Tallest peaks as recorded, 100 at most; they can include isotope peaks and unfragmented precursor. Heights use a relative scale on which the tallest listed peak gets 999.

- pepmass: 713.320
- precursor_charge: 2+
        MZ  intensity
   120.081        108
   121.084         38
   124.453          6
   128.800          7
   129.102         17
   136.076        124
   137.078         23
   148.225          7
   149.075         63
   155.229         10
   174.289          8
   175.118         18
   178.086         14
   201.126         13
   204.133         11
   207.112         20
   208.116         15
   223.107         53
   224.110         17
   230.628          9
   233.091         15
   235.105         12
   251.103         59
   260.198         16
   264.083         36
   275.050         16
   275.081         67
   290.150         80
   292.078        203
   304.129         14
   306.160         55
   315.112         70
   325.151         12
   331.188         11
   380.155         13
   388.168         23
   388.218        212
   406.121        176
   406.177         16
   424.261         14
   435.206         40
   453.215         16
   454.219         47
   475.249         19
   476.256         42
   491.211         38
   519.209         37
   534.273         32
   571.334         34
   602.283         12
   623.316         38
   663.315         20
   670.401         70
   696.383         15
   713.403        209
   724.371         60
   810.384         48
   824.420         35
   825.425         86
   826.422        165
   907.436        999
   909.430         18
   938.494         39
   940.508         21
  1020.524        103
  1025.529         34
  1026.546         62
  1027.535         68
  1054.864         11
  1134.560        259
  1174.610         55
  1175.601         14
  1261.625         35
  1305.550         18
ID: MC[Carbamidomethyl]NLPFEVEMR
How sure: confident
Also possible: n/a
Modifications: carbamidomethylation on C2; Molecular formula: C60H96N16O18S3; Monoisotopic mass: 1424.6251 Da; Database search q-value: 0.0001
Peak annotations: 907.436 y7, 1134.560 y9, 292.078 b2, 406.121 b3, 120.081 F immonium, 1020.524 y8, 275.081 int(C[Carbamidomethyl]N), 306.160 y2, 810.384 y6, 454.219 y7++, 435.206 y3, 491.211 a4, 519.209 b4, 264.083 a2, 534.273 y4, 388.168 int(C[Carbamidomethyl]NL), 663.315 y5, 175.118 y1, 602.283 int(PFEVE)

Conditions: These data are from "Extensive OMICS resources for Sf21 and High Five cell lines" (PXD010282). The study's record names Spodoptera frugiperda and Trichoplusia ni. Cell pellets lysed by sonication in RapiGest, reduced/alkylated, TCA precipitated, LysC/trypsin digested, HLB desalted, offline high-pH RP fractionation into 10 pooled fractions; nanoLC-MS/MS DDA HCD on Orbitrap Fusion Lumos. The sample: strain: High Five; material: cells; extract: tryptic peptides, high pH reversed-phase prefractionated; method: MaxQuant Andromeda peak list, HCD FTMS. Digested with trypsin. These are deconvoluted peaks, so an ion of higher charge, the precursor included, can appear at its 1+ m/z.